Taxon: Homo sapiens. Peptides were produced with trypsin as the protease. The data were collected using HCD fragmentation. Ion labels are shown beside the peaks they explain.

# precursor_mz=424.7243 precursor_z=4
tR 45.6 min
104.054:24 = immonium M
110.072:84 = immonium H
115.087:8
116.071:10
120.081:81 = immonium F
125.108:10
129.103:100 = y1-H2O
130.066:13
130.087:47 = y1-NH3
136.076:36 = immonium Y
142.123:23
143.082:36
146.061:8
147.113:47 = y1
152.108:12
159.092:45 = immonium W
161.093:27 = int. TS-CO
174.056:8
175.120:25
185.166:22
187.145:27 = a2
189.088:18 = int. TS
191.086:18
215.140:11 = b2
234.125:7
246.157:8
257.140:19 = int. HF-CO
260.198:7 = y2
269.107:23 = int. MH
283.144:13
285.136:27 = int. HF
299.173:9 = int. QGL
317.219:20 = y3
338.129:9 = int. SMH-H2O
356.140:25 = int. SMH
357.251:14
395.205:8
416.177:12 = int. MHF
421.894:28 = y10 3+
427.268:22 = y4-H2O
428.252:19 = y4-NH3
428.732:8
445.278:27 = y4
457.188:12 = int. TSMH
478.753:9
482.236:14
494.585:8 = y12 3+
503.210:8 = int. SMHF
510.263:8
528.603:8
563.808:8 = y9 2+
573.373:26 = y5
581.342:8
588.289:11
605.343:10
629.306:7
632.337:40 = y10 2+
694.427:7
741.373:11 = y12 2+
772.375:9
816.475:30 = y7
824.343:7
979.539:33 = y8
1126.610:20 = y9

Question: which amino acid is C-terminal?
K, that is, lysine.

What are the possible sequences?
LTSMHFYGWKQGLK
Confidence in the match: very high, 99%

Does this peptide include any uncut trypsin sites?
Yes, 1; the enzyme did not cut after K10.

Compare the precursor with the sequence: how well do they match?
The deviation from the calculated m/z of 424.7223 is +4.6 ppm.

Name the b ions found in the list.
b2.